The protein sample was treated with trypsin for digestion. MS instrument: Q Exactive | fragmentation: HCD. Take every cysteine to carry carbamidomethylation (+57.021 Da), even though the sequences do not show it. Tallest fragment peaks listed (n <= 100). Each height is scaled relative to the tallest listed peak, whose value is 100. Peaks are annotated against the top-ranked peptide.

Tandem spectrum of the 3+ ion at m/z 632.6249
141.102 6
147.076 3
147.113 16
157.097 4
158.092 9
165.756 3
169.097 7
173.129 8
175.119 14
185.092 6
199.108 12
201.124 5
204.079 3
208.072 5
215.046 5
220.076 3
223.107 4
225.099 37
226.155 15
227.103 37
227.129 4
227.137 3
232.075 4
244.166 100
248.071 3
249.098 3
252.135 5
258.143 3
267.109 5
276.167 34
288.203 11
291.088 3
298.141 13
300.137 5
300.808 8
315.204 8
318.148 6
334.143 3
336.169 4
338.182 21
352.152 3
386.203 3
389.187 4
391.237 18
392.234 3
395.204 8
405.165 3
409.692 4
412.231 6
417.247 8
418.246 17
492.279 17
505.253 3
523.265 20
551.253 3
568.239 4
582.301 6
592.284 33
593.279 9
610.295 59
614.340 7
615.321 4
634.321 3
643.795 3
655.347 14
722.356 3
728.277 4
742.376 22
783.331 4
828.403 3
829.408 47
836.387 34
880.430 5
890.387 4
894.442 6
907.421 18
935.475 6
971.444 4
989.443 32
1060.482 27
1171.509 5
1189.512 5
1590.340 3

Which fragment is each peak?
147.113 = y1, 157.097 = int(SP-CO), 185.092 = int(SP), 199.108 = int(PE-CO), 204.079 = int(AC-CO), 220.076 = int(CS-CO), 225.099 = b2, 226.155 = y2-H2O, 227.103 = int(PE), 227.137 = y2-NH3, 232.075 = int(AC), 244.166 = y2, 248.071 = int(CS), 298.141 = int(PEA), 338.182 = b3, 352.152 = int(SYT), 386.203 = int(LGQS), 391.237 = y3, 395.204 = b4, 409.692 = b8-H2O^2+, 492.279 = y4, 505.253 = b5-H2O, 523.265 = b5, 582.301 = a6, 592.284 = b6-H2O, 593.279 = b6-NH3, 610.295 = b6, 643.795 = y11^2+, 655.347 = y5, 742.376 = y6, 829.408 = y7, 836.387 = b8, 890.387 = b9-NH3, 907.421 = b9, 971.444 = y8-H2O, 989.443 = y8, 1060.482 = y9, 1171.509 = y10-H2O, 1189.512 = y10

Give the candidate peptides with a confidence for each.
SHLGQSPEACSSYTFPK - 0.99

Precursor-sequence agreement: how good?
Against the calculated m/z of 632.6246, the error is +0.5 ppm.

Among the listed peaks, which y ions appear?
y1, y2, y3, y4, y5, y6, y7, y8, y9, y10 and y11.